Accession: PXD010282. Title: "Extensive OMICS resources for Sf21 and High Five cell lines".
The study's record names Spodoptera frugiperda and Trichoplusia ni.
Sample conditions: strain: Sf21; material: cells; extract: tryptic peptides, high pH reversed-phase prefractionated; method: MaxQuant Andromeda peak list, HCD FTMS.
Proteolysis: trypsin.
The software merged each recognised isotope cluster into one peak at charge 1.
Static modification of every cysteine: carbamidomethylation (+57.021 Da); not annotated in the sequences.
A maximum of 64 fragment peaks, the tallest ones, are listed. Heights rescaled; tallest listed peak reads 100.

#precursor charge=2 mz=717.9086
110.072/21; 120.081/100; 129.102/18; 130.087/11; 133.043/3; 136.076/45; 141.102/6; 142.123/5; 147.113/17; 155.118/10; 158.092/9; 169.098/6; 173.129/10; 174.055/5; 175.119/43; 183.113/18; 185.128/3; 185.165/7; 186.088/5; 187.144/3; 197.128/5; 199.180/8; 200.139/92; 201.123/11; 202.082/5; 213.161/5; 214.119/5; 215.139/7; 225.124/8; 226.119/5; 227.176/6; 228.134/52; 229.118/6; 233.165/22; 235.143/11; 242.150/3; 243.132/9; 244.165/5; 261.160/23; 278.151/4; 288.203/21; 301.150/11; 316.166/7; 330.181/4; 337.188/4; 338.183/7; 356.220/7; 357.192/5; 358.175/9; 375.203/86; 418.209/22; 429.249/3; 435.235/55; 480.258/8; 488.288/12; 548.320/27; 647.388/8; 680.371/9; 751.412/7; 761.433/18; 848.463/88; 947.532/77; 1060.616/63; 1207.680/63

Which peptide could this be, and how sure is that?
NLFLVSNVLPYR (99%)

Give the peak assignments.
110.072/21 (?); 120.081/100 (imm. F); 129.102/18 (?); 130.087/11 (?); 133.043/3 (?); 136.076/45 (imm. Y); 141.102/6 (?); 142.123/5 (?); 147.113/17 (?); 155.118/10 (?); 158.092/9 (y1-NH3); 169.098/6 (?); 173.129/10 (?); 174.055/5 (?); 175.119/43 (y1); 183.113/18 (?); 185.128/3 (?); 185.165/7 (int. LV-CO); 186.088/5 (?); 187.144/3 (?); 197.128/5 (?); 199.180/8 (?); 200.139/92 (a2); 201.123/11 (?); 202.082/5 (int. SN); 213.161/5 (int. LV); 214.119/5 (int. NV); 215.139/7 (?); 225.124/8 (?); 226.119/5 (?); 227.176/6 (?); 228.134/52 (b2); 229.118/6 (?); 233.165/22 (int. LF-CO); 235.143/11 (?); 242.150/3 (?); 243.132/9 (?); 244.165/5 (?); 261.160/23 (int. LF); 278.151/4 (?); 288.203/21 (?); 301.150/11 (int. VSN); 316.166/7 (?); 330.181/4 (?); 337.188/4 (?); 338.183/7 (y2); 356.220/7 (?); 357.192/5 (b3-H2O); 358.175/9 (b3-NH3); 375.203/86 (b3); 418.209/22 (y3-NH3); 429.249/3 (?); 435.235/55 (y3); 480.258/8 (?); 488.288/12 (b4); 548.320/27 (y4); 647.388/8 (y5); 680.371/9 (?); 751.412/7 (?); 761.433/18 (y6); 848.463/88 (y7); 947.532/77 (y8); 1060.616/63 (y9); 1207.680/63 (y10)

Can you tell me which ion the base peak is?
m/z 120.081 = imm. F; the immonium ion of phenylalanine.

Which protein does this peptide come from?
Uncharacterized protein LOC118263583 isoform X1 (LOC118263583, A0A9R0EFZ2, Spodoptera frugiperda), residues 874 to 885; number of other genes with the same peptide: 1.